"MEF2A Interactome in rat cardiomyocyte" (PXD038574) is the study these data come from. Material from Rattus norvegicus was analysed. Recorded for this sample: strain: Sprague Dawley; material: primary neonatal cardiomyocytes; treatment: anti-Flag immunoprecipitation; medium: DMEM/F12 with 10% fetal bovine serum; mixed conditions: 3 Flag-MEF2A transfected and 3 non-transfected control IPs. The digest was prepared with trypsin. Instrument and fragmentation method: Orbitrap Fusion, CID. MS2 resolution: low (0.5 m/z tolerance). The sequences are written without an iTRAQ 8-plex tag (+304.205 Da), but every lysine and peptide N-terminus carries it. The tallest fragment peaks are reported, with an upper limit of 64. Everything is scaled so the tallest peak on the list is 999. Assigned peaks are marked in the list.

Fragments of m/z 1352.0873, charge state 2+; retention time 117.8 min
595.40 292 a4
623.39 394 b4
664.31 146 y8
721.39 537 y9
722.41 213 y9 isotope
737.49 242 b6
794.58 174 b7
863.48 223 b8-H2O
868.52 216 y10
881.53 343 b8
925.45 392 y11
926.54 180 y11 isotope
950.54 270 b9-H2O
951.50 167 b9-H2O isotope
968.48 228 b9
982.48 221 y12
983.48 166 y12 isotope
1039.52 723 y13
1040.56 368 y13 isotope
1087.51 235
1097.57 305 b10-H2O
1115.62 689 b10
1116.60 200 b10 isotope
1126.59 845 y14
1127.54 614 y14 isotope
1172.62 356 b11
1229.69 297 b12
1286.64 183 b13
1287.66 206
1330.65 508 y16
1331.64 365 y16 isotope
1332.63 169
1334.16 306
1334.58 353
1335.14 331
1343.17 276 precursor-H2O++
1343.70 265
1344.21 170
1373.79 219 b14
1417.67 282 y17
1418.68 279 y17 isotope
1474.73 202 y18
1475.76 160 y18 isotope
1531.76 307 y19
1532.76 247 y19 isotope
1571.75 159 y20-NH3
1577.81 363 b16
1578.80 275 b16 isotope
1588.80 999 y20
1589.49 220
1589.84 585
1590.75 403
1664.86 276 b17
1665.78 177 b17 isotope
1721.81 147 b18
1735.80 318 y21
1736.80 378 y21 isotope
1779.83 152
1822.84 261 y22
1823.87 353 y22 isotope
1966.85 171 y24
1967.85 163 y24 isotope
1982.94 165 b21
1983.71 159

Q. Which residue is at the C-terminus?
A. Residue: arginine (R).

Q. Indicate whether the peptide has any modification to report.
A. The answer is no.

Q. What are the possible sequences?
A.
1) GGGFGGGSSFGGGSGFSGGGFGGGGFGGGR (0.99)

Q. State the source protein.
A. Keratin, type II cytoskeletal 2 epidermal (KRT2, P35908, Homo sapiens), residues 93 to 122.

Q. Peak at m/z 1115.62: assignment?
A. m/z: 1115.62 | Ion: b10 | Description: the first 10 residues (GGGFGGGSSF), charge 1+

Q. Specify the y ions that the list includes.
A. y8, y9, y10, y11, y12, y13, y14, y16, y17, y18, y19, y20, y21, y22 and y24.

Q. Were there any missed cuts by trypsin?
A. Count: 0.